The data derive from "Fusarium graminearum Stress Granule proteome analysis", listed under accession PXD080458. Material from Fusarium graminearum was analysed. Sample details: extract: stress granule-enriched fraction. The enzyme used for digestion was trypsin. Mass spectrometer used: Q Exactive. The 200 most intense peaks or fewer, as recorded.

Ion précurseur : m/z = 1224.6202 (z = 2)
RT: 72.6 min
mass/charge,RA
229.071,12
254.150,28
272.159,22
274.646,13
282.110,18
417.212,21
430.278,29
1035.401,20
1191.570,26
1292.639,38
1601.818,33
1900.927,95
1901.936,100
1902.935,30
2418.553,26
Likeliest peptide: LASLYPDSPLVTSVMEEADAAIR (0.90)
Intensity explained: 71% | Backbone bonds with an ion: 5 of 22 | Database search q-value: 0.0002 | Source protein: Conserved oligomeric Golgi complex subunit 8 (FG01374.1, I1RCQ0) | Residues: 165-187 | Organism: Gibberella zeae | Observed mass: 2447.226 Da | Order taken from the database: L1-S3, L4-Y5, P6-S8, P9-T12, S13-D19, A20-R23
Fragment matches: 430.278 y4; 1191.570 y11; 1601.818 y15; 1900.927 y18 +PDS; 272.159 b3 +LAS; 254.150 b3-H2O; 1901.936 y18 isotope; 1902.935 y18 2nd isotope